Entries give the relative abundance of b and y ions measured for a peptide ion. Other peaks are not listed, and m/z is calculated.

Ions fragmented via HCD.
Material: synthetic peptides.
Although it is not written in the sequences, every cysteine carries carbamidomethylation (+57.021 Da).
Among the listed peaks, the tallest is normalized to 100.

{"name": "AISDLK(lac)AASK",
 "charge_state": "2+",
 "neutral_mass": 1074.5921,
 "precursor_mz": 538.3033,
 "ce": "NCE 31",
 "peak_list": [[147.113, 18, "y1+"], [185.128, 47, "b2+"], [234.145, 12, "y2+"], [305.182, 12, "y3+"], [345.213, 7, "y6++"], [376.219, 17, "y4+"], [387.187, 4, "b4+"], [402.727, 3, "y7++"], [446.243, 3, "y8++"], [465.251, 1, "b9++"], [502.785, 1, "y9++"], [576.335, 18, "y5+"], [689.419, 18, "y6+"], [700.388, 1, "b6+"], [771.425, 1, "b7+"], [804.446, 17, "y7+"], [842.462, 1, "b8+"], [891.478, 100, "y8+"], [1004.562, 1, "y9+"]]}

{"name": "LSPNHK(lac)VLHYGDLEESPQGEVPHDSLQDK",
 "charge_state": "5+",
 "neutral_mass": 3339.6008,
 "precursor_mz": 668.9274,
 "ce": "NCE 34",
 "peak_list": [[147.113, 21, "y1+"], [201.123, 13, "b2+"], [262.140, 24, "y2+"], [390.198, 5, "y3+"], [412.219, 3, "b4+"], [421.704, 13, "y7++"], [470.230, 52, "y8++"], [483.904, 100, "y13+++"], [503.282, 3, "y4+"], [512.914, 11, "y14+++"], [519.764, 7, "y9++"], [549.278, 8, "b5+"], [549.806, 7, "b9++"], [559.286, 4, "b14+++"], [590.314, 19, "y5+"], [612.796, 38, "y11++"], [631.338, 5, "b10++"], [659.849, 8, "b11++"], [676.826, 16, "y12++"], [705.341, 20, "y6+"], [706.348, 9, "b18+++"], [717.362, 55, "b12++"], [725.352, 48, "y13++"], [725.355, 48, "b19+++"], [749.394, 5, "b6+"], [773.904, 43, "b13++"], [838.426, 51, "b14++"], [842.400, 11, "y7+"], [848.462, 9, "b7+"], [902.947, 41, "b15++"], [939.453, 94, "y8+"], [946.463, 16, "b16++"], [1038.521, 12, "y9+"], [1224.585, 17, "y11+"], [1261.669, 4, "b10+"]]}

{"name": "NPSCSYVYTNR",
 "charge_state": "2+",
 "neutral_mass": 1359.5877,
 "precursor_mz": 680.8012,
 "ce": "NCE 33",
 "peak_list": [[175.119, 100, "y1+"], [212.103, 30, "b2+"], [390.210, 16, "y3+"], [553.273, 63, "y4+"], [652.341, 45, "y5+"], [815.405, 35, "y6+"], [902.437, 68, "y7+"], [1062.467, 51, "y8+"], [1149.499, 55, "y9+"]]}

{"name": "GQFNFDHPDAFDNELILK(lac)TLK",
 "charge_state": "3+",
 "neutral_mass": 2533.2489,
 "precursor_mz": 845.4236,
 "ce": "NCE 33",
 "peak_list": [[147.113, 69, "y1+"], [186.087, 89, "b2+"], [260.197, 22, "y2+"], [333.156, 7, "b3+"], [361.245, 44, "y3+"], [394.268, 4, "y6++"], [447.199, 4, "b4+"], [561.361, 67, "y4+"], [674.445, 100, "y5+"], [753.308, 5, "b13++"], [787.529, 96, "y6+"], [817.829, 10, "b14++"], [844.959, 27, "y14++"], [846.353, 15, "b7+"], [900.613, 70, "y7+"], [971.002, 10, "y16++"], [1029.655, 13, "y8+"], [1044.536, 20, "y17++"], [1101.557, 12, "y18++"], [1129.470, 7, "b10+"], [1143.698, 9, "y9+"], [1175.092, 29, "y19++"], [1258.725, 14, "y10+"], [1276.538, 13, "b11+"], [1391.565, 14, "b12+"], [1476.831, 5, "y12+"], [1634.651, 10, "b14+"], [1688.911, 24, "y14+"]]}

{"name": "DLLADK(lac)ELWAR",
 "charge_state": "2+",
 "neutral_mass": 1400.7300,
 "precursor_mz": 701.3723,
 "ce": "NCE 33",
 "peak_list": [[175.119, 30, "y1+"], [229.118, 59, "b2+"], [246.156, 16, "y2+"], [342.202, 17, "b3+"], [413.239, 4, "b4+"], [432.235, 19, "y3+"], [545.319, 17, "y4+"], [674.362, 26, "y5+"], [857.425, 5, "b7+"], [874.478, 31, "y6+"], [989.505, 59, "y7+"], [1060.542, 100, "y8+"], [1173.626, 28, "y9+"]]}

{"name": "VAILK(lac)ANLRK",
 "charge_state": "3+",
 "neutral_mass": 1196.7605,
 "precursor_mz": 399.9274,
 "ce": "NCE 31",
 "peak_list": [[147.113, 53, "y1+"], [171.113, 55, "b2+"], [284.197, 7, "b3+"], [301.193, 5, "y5++"], [303.214, 9, "y2+"], [401.251, 48, "y6++"], [416.298, 2, "y3+"], [457.793, 100, "y7++"], [514.335, 70, "y8++"], [549.853, 75, "y9++"], [601.378, 91, "y5+"], [668.434, 1, "b6+"], [801.494, 66, "y6+"], [914.578, 39, "y7+"]]}

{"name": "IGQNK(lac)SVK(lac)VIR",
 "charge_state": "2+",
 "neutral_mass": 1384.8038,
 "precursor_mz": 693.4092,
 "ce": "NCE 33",
 "peak_list": [[171.113, 6, "b2+"], [175.119, 56, "y1+"], [288.203, 33, "y2+"], [299.171, 11, "b3+"], [387.271, 18, "y3+"], [400.219, 4, "b7++"], [413.214, 5, "b4+"], [544.327, 4, "y8++"], [587.388, 37, "y4+"], [686.456, 21, "y5+"], [773.488, 100, "y6+"], [973.604, 39, "y7+"], [1087.647, 59, "y8+"], [1098.615, 4, "b9+"], [1272.727, 20, "y10+"]]}